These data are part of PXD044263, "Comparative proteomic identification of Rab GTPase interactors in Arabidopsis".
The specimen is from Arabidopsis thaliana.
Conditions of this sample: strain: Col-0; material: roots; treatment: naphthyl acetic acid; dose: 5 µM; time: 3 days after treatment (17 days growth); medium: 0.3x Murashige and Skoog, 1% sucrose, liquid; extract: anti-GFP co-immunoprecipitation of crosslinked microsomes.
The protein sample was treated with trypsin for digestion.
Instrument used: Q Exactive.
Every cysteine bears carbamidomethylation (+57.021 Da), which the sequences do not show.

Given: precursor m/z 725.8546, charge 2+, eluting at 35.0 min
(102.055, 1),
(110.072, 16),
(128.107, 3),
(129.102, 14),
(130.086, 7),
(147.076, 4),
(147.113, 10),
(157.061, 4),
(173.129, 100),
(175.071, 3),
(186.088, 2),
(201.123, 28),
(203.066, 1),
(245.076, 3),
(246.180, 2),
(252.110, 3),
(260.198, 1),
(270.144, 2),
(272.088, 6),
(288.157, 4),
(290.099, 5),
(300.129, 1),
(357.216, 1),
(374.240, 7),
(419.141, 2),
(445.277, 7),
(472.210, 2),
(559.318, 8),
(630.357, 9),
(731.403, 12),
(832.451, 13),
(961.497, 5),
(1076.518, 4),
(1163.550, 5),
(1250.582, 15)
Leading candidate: SISSDQ(deam)TTANANIK - 0.99
Chemical formula: C58H99N17O26
Precursor mass error: -0.0 ppm
Bonds covered: 12 of 13
Order not shown by the fragments: S1-I2
What each peak is:
147.113 → y1 +K
260.198 → y2 +I
374.240 → y3 +N
445.277 → y4 +A
559.318 → y5 +N
630.357 → y6 +A
731.403 → y7 +T
832.451 → y8 +T
961.497 → y9 +Q(deam)
1076.518 → y10 +D
1163.550 → y11 +S
1250.582 → y12 +S
201.123 → b2 +SI
288.157 → b3 +S
129.102 → y1-H2O
130.086 → y1-NH3
357.216 → y3-NH3
270.144 → b3-H2O
472.210 → b5-H2O
173.129 → a2
147.076 → int(SS-CO)
157.061 → int(SS-H2O)
175.071 → int(SS)
186.088 → int(AN)
203.066 → int(SD)
245.076 → int(DQ(deam))
272.088 → int(SSD-H2O)
290.099 → int(SSD)
300.129 → int(NAN)
419.141 → int(SSDQ(deam))